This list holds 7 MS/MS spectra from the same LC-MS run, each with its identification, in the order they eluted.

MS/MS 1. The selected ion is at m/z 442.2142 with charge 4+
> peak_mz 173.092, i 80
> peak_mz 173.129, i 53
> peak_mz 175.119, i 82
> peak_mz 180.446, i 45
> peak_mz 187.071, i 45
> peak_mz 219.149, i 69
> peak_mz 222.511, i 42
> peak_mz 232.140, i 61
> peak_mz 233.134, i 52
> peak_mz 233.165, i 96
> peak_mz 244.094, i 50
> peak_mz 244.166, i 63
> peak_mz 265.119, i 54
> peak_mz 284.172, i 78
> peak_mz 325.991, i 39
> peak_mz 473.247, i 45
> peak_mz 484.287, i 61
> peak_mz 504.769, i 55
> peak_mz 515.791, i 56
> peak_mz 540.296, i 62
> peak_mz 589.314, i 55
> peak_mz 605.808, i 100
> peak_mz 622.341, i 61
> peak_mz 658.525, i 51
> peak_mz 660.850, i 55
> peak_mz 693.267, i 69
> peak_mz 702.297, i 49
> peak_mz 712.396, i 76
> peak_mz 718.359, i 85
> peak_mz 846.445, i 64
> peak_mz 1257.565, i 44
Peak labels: y_2 +HK 284.172 | y_4 +SL 484.287 | y_6 +DL 712.396 | y_11²⁺ 660.850 | y_12²⁺ +D 718.359 | b_2 +DQ 244.094
ID: DQSDDDHLKDLSLHK (prob. 0.90)
Elemental formula: C73H116N22O29 | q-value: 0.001

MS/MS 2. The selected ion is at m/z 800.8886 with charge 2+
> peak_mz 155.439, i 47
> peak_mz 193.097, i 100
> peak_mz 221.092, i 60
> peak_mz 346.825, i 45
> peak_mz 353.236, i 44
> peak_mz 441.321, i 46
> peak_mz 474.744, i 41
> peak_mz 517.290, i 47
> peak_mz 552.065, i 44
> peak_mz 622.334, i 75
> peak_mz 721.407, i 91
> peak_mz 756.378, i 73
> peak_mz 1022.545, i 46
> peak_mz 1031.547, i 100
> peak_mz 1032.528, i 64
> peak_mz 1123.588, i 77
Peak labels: y_6 622.334 | y_7 +V 721.407 | y_10 +DSV 1022.545 | y_11 +T 1123.588 | b_2 +GY 221.092 | y_5-H2O 517.290 | a_2 193.097
ID: GYQETDSVVSSVTTK (prob. 0.90)
Elemental formula: C67H109N17O28 | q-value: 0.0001

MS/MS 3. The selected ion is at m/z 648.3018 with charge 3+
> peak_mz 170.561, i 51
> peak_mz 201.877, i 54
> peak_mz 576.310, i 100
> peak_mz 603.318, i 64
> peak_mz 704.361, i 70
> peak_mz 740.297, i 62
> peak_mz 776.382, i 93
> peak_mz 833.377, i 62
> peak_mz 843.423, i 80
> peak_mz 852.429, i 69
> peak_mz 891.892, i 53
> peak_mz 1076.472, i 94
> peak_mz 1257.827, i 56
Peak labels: y_5 576.310 | y_6 +Q 704.361 | b_5 603.318 | b_7 +DD 833.377 | b_9 +QD 1076.472
ID: ERFGIDDQDYQNSVTR (prob. 0.90)
Elemental formula: C81H123N25O31 | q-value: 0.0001

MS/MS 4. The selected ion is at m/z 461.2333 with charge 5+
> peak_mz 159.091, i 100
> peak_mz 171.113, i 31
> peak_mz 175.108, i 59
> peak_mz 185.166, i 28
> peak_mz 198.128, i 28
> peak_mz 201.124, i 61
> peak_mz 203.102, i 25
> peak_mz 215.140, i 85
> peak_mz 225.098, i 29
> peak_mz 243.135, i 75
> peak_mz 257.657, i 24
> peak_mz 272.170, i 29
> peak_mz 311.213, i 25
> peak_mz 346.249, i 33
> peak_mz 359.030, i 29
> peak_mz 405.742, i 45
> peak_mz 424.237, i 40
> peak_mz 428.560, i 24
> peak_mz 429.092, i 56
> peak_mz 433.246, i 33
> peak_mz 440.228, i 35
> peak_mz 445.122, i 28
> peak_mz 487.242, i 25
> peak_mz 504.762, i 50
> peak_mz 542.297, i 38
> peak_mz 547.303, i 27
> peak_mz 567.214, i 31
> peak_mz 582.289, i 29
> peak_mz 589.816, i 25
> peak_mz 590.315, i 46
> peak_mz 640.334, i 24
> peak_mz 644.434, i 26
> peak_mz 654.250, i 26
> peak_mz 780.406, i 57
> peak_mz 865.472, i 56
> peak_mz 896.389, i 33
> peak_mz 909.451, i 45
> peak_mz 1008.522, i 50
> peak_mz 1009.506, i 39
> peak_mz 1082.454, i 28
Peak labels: y_3 +AKK 346.249 | y_5²⁺ +FK 311.213 | y_7 +ED 865.472 | y_7²⁺ 433.246 | y_9²⁺ +DI 547.303 | y_11²⁺ +DA 640.334 | b_2 +IE 243.135 | b_4 +WL 542.297 | y_7-H2O²⁺ 424.237 | a_2 215.140 | W immonium 159.091
ID: IEWLESHQDADIEDFKAKK (prob. 0.90)
Elemental formula: C103H156N26O34 | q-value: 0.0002

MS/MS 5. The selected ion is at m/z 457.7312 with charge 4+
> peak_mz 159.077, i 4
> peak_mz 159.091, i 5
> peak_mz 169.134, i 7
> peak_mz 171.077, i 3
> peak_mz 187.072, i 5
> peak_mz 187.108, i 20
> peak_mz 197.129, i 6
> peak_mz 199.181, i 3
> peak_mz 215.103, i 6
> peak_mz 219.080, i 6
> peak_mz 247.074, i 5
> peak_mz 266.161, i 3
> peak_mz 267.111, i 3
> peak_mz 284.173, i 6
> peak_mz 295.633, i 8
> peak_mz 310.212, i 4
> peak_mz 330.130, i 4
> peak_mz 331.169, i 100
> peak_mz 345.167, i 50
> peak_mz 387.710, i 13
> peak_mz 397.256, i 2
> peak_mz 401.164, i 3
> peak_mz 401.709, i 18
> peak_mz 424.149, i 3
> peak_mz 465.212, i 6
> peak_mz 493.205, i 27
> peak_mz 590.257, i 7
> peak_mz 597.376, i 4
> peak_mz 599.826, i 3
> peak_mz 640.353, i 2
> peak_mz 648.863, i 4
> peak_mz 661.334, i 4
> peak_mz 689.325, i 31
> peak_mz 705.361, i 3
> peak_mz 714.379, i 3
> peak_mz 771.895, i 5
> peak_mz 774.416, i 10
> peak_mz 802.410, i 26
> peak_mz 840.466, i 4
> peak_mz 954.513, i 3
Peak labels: y_2 +HK 284.173 | y_3 +L 397.256 | y_5 +SL 597.376 | y_7 +GW 840.466 | y_8 +N 954.513 | y_11²⁺ +VDK 648.863 | y_12²⁺ +M 714.379 | y_13²⁺ +D 771.895 | b_2 +AD 187.072 | b_4 +VD 401.164 | y_2-H2O 266.161 | y_11-NH3²⁺ 640.353 | y_12-H2O²⁺ 705.361 | a_2 159.077 | W immonium 159.091
ID: ADVDMVDKNGWSLLHK (prob. 0.90)
Elemental formula: C80H126N22O25S | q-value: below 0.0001

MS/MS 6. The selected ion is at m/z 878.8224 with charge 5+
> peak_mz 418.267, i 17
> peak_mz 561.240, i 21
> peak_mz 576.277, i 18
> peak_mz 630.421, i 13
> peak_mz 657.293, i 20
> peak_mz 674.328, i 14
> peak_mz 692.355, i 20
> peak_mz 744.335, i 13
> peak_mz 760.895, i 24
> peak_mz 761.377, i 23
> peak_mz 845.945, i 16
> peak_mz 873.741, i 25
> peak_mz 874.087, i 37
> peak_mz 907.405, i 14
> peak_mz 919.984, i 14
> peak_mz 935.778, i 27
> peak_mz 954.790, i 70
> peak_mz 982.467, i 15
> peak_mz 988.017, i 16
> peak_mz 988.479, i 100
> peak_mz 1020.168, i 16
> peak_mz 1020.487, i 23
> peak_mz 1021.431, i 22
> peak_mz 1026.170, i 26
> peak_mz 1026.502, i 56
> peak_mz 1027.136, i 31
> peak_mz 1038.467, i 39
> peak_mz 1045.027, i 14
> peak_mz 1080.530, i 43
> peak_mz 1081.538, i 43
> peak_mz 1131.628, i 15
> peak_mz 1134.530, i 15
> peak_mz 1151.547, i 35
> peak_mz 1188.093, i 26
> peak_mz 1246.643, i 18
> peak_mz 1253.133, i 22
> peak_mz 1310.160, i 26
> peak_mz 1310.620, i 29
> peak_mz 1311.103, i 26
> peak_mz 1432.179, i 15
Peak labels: y_4 418.267 | y_6 +VI 630.421 | y_10 1131.628 | y_11 +D 1246.643 | y_12²⁺ +H 692.355 | y_13²⁺ +H 760.895 | y_15²⁺ +AV 845.945 | y_17²⁺ +HF 988.017 | y_18²⁺ +N 1045.027 | y_19²⁺ +A 1080.530 | y_21²⁺ +SQ 1188.093 | y_23³⁺ +DE 873.741 | y_24³⁺ +W 935.778 | y_25³⁺ +G 954.790 | y_26³⁺ +T 988.479 | y_27³⁺ +L 1026.170 | b_5 561.240 | b_6 +L 674.328 | b_9 +SYN 1038.467 | b_10 +I 1151.547 | b_6-NH3 657.293 | b_7-NH3 744.335 | b_8-NH3 907.405 | b_9-NH3 1021.431 | b_10-NH3 1134.530 | y_27³⁺ iso1 1026.502
ID: NNANFLSYNIYLTGWDESQANHFAVHHDEEKDVITGLK (prob. 0.99)
Elemental formula: C196H285N53O63 | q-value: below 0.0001

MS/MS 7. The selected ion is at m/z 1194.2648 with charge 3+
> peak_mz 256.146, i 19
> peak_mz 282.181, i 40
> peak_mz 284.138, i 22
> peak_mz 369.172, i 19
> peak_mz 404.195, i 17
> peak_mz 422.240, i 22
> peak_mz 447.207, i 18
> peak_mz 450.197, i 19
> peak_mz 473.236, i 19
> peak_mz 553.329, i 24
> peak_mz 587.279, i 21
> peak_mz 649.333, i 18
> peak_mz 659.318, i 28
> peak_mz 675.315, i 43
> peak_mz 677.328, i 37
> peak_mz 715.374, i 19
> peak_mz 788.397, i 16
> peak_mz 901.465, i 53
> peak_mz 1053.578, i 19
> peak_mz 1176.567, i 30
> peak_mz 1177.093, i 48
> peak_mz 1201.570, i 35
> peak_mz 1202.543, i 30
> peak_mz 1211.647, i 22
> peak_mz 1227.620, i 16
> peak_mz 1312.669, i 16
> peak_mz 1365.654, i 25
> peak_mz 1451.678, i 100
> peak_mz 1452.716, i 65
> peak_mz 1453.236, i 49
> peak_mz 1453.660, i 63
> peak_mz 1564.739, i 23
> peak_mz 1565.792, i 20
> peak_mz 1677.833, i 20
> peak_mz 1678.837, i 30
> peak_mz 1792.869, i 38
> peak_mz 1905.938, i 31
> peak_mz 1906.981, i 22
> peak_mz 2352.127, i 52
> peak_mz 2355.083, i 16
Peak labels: y_4 587.279 | y_5 +K 715.374 | y_6 +W 901.465 | y_9 +GQD 1201.570 | y_11 +SY 1451.678 | y_12 +I 1564.739 | y_13 +L 1677.833 | y_14 +D 1792.869 | y_15 +L 1905.938 | y_18 +PWY 2352.127 | y_18²⁺ 1176.567 | y_24²⁺ 1452.716 | b_5 473.236 | b_7 +GF 677.328 | b_4-NH3 369.172 | b_7-H2O 659.318 | b_11-H2O 1053.578 | b_13-H2O 1211.647 | a_7 649.333 | PW-CO internal 256.146 | PAI internal 282.181 | PW internal 284.138 | PWYLD internal 675.315 | PWYLDL internal 788.397 | y_13 iso1 1678.837
ID: QVTGSGFPAILSAPWYLDLISYGQDWKNYYK (prob. 0.90)
Elemental formula: C171H242N38O47 | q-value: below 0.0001

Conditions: Origin (species): Mus musculus. The proteins were cleaved with trypsin. The instrument was Orbitrap Exploris 480, and the fragmentation method was HCD.